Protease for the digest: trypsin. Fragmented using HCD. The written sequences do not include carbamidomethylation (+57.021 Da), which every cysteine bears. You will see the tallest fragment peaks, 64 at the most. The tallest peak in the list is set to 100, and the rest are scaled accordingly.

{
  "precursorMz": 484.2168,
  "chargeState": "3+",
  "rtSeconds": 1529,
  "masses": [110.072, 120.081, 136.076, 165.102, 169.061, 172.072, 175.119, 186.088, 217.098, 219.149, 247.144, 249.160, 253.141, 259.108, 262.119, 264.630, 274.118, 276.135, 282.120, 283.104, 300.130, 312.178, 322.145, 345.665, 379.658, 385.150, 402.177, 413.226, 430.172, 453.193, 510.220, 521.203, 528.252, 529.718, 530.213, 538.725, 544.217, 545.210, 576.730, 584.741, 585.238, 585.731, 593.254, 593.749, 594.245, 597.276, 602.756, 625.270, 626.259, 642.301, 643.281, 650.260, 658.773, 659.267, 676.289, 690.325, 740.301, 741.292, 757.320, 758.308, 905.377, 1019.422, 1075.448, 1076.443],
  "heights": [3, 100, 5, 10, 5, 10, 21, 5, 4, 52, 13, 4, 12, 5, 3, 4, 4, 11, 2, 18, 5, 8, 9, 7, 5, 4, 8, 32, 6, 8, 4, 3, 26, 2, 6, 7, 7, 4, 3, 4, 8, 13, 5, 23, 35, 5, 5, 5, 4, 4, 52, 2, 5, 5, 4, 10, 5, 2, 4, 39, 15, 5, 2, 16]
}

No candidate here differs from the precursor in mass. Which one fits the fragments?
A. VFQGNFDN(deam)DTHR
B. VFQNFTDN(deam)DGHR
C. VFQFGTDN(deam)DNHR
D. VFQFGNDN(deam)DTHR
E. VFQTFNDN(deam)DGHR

A, i.e. VFQGNFDN(deam)DTHR. Matched b and y ions stand at 17 for A, 8 for B, 7 for C, 14 for D and 8 for E.

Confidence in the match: high, 99%
Peak annotations: 175.119 -> y1, 312.178 -> y2, 413.226 -> y3, 528.252 -> y4, 264.630 -> y4^2, 643.281 -> y5, 322.145 -> y5^2, 758.308 -> y6, 379.658 -> y6^2, 905.377 -> y7, 453.193 -> y7^2, 1019.422 -> y8, 1076.443 -> y9, 538.725 -> y9^2, 602.756 -> y10^2, 676.289 -> y11^2, 247.144 -> b2, 625.270 -> y5-H2O, 626.259 -> y5-NH3, 740.301 -> y6-H2O, 529.718 -> y9-H2O^2, 530.213 -> y9-NH3^2, 593.749 -> y10-H2O^2, 594.245 -> y10-NH3^2, 219.149 -> a2, 172.072 -> int. GN, 186.088 -> int. QG, 262.119 -> int. NF, 276.135 -> int. FQ, 300.130 -> int. QGN, 110.072 -> H immonium, 120.081 -> F immonium